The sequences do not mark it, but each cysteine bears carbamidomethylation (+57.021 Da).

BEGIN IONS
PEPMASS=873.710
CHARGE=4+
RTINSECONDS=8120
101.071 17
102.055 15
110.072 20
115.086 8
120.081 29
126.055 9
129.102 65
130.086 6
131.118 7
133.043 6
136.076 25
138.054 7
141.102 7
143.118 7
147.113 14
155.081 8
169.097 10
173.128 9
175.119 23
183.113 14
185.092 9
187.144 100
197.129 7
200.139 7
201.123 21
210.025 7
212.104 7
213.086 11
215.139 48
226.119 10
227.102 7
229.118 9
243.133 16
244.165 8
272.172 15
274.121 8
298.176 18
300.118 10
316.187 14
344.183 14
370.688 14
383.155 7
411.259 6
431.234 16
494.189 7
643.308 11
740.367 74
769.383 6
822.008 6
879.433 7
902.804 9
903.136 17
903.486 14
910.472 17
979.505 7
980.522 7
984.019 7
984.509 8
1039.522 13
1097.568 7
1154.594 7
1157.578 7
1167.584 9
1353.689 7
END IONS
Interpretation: TITLEVEPSDTIENVKAKIQDKEGIPPDQQR, probability 0.90
Elemental formula: C150H251N41O54
Explained intensity: 57%
Cleavages seen: 9 of 30
Precursor neutral mass: 3490.811 Da
Fragment ions:
175.12,y1
431.23,y3
643.31,y5
740.37,y6
370.69,y6++
910.47,y8
1039.52,y9
1353.69,y24++
902.80,y24+++
215.14,b2
316.19,b3
197.13,b2-H2O
298.18,b3-H2O
411.26,b4-H2O
1154.59,b21-NH3++
187.14,a2
185.09,internal PS
200.14,internal KA
201.12,internal EV-CO
213.09,internal PD
227.10,internal EP
229.12,internal EV
243.13,internal LE
300.12,internal PSD
344.18,internal TLE
101.07,imm. Q
102.06,imm. E
903.14,y24+++ 13C

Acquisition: The sample originates from Homo sapiens. Sample details: material: peripheral blood mononuclear cells; treatment: inflammatory stimulation plus dexamethasone; extract: nuclear proteins; method: Q Exactive LC-MS/MS. Enzyme used for proteolysis: trypsin. Acquired with HCD fragmentation.